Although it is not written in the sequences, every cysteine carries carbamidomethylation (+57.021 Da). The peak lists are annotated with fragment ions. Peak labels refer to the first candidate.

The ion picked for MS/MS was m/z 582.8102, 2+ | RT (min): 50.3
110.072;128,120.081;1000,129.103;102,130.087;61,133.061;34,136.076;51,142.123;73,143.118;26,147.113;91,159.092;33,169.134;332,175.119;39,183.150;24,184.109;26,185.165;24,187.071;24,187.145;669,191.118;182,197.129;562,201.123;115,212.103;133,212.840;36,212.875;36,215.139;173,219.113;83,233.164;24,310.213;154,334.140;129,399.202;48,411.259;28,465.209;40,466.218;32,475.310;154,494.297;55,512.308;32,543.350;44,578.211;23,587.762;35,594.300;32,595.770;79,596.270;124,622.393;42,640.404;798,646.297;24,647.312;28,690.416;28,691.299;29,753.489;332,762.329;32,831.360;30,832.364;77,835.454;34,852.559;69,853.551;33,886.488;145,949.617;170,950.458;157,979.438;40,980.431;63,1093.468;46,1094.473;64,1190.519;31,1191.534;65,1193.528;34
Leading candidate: not identified
Measured neutral mass: 1163.606 Da

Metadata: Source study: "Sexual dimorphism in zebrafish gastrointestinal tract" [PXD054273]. Taxon: Danio rerio. The proteins underwent trypsin digestion. Setup: Q Exactive HF, HCD.